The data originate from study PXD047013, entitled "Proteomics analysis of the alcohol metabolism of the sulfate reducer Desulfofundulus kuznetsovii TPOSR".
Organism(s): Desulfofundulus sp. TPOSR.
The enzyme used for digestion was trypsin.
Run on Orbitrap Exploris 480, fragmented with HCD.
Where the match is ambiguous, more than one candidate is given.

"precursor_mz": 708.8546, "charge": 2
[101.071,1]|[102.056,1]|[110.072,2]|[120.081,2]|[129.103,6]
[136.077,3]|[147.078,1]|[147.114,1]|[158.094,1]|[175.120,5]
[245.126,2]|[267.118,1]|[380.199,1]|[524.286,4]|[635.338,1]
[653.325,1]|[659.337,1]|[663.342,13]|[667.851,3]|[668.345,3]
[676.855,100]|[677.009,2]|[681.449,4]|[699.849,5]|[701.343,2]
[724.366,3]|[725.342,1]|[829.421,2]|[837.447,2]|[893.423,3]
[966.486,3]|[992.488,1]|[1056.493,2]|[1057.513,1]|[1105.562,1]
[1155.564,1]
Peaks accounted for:
- y1 +R, 175.120
- y4 +YVS, 524.286
- y5 +E, 653.325
- y6 +A, 724.366
- y7 +I, 837.447
- y8 +E, 966.486
- y10++ +FR, 635.338
- b7, 893.423
- b8 +Y, 1056.493
- b9 +V, 1155.564
- y1-NH3, 158.094
- y2-NH3, 245.126
- y9-NH3, 1105.562
- b7-CH4SO, 829.421
- b8-CH4SO, 992.488
- a2, 267.118
- parent-CH4SO++, 676.855
- parent-H2O++, 699.849
- imm. E, 102.056
- imm. F, 120.081
- imm. Y, 136.077
Putative IDs: {"M(ox)FREIAEYVSR": "99%"}
Modified residues: oxidation on M1; Intensity explained: 77%; Bonds covered: 9 of 10; Protein match: Homocitrate synthase NifV (SAMN02745219_02409, A0A1M6IT90); Termini: one end was not made by the enzyme